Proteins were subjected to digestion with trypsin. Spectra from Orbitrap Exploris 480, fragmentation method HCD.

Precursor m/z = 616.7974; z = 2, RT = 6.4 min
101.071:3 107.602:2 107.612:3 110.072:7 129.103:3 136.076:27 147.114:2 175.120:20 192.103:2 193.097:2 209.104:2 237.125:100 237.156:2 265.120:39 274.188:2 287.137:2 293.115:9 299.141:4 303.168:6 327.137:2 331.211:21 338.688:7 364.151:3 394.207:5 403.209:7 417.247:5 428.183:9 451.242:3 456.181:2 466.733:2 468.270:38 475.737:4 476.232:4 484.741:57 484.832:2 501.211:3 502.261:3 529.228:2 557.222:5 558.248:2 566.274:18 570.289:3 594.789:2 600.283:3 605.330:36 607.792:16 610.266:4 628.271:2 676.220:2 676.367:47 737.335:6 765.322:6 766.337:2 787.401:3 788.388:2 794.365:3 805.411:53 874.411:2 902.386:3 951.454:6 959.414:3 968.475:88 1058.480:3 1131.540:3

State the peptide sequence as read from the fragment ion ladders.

Precursor at m/z 616.7974 and 2+, hence neutral mass 1231.580 Da.

Stepping through the y ions from the C-terminus, beginning from water plus a proton (19.018):
y1 175.120: +156.102 = R
y2 274.188: +99.068 = V
y3 331.211: +57.023 = G
y4 468.270: +137.059 = H
y5 605.330: +137.060 = H
y6 676.367: +71.037 = A
y7 805.411: +129.044 = E
y8 968.475: +163.064 = Y
y9 1131.540: +163.065 = Y
What remains between the final y ion and the whole peptide (MH+)? 101.05 = T

In the b series, reading runs from the N-terminus and begins at a proton (1.007):
b2 265.120: +264.113 = a gap that may be T + Y (this step gives no order)
b3 428.183: +163.063 = Y
b4 557.222: +129.039 = E
b5 628.271: +71.049 = A
b6 765.322: +137.051 = H
b7 902.386: +137.064 = H
b8 959.414: +57.028 = G
b9 1058.480: +99.066 = V
The last b ion falls 156.10 short of MH+ minus water, which corresponds to R

The match is the peptide TYYEAHHGVR. Its calculated mass is 1231.573 Da.

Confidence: 0.99
Assigned peaks: {"a2": 237.13, "y8": 968.48, "y8²⁺": 484.74, "y7": 805.41, "y6": 676.37, "b2": 265.12, "y4": 468.27, "y5": 605.33, "imm. Y": 136.08, "y3": 331.21, "y1": 175.12, "y9²⁺": 566.27, "p-H2O²⁺": 607.79, "int. YE": 293.12, "b3": 428.18, "imm. H": 110.07, "y7²⁺": 403.21, "y6²⁺": 338.69, "y5²⁺": 303.17, "y8-NH3": 951.45, "b6": 765.32, "y7-H2O²⁺": 394.21, "b4": 557.22, "y8-H2O²⁺": 475.74, "int. YY-CO": 299.14, "y8-NH3²⁺": 476.23, "int. YEA": 364.15, "b7": 902.39, "y7-H2O": 787.40, "b8": 959.41, "y4-NH3": 451.24, "y9": 1131.54, "b9": 1058.48, "int. YEAH": 501.21, "y7-NH3": 788.39, "int. YY": 327.14, "b5": 628.27, "y2": 274.19, "int. AH": 209.10, "int. YYE": 456.18}